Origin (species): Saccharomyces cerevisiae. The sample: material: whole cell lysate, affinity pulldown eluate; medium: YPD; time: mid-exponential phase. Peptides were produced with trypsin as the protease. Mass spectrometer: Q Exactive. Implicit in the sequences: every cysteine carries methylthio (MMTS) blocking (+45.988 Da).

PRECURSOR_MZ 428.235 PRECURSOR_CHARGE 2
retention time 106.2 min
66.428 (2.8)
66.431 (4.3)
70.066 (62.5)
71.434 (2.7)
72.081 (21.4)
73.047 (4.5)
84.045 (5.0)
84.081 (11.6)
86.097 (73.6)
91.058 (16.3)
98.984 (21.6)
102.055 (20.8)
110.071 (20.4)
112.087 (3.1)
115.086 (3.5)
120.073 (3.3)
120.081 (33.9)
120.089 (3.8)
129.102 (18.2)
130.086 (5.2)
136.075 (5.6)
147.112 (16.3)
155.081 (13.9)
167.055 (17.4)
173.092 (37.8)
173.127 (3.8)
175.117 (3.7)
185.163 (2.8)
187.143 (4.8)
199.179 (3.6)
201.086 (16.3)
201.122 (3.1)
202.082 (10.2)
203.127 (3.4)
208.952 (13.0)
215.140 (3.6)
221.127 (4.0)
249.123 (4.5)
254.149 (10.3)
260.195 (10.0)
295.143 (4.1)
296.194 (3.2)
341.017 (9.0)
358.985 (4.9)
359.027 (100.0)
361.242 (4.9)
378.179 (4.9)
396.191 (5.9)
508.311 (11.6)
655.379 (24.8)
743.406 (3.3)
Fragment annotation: 147.112 [y1 +K], 260.195 [y2 +L], 361.242 [y3 +T], 508.311 [y4 +F], 655.379 [y5 +F], 201.086 [b2 +AE], 129.102 [y1-18], 130.086 [y1-17], 173.092 [a2], 378.179 [internal-FFT-18], 396.191 [internal-FFT], 84.045 [imm E-18], 84.081 [imm K-17], 86.097 [imm L/I], 102.055 [imm E], 120.081 [imm F]
First choice: AEFFTLK (0.99)
Modifications: none
Formula: C42H62N8O11
Explained intensity: 43%
Cleavages seen: 5 of 6
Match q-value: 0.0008
Organism: Saccharomyces cerevisiae
Precursor neutral mass: 854.455 Da
Order taken from the database: A1-E2